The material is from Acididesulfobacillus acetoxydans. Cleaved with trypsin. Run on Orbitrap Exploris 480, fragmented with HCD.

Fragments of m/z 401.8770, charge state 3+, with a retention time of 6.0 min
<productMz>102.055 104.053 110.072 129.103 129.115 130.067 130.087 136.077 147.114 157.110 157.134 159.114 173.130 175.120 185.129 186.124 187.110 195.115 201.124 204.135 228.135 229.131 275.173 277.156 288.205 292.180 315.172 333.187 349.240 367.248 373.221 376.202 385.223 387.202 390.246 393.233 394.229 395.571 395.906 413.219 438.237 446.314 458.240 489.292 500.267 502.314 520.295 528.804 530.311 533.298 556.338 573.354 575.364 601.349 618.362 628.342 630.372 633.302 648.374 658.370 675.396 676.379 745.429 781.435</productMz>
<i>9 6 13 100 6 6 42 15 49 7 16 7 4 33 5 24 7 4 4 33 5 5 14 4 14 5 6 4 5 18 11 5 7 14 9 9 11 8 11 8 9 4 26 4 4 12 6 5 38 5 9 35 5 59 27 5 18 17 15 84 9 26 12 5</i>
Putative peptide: RTEALGYHEK
Probability: 0.99
Also possible: -
Molecular formula: C52H82N16O17 | Precursor mass error: +4.0 ppm | Explained intensity: 31% | Bonds covered: 6 of 9 | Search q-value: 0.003 | Protein: TPR repeat region circular profile (DEACI_1893, A0A8S0W7X2) | Measured neutral mass: 1202.609 Da | Order not shown by the fragments: R1-E3, H8-E9
Fragment ions:
129.103 y1-H2O
147.114 y1
130.087 y1-NH3
458.240 b4
633.302 y5
136.077 immonium Y
387.202 b3
110.072 immonium H
102.055 immonium E
413.219 y3
129.115 a1
130.067 y2-NH3^2
628.342 b6
277.156 b5-H2O^2
Likely co-fragmented peptide: RPIYAGK, charge 2, m/z 402.74; its peaks: y2 204.135, y3 275.173, b3 367.248, y4 438.237, b4 530.311, b5 601.349, y6 648.374, b6 658.370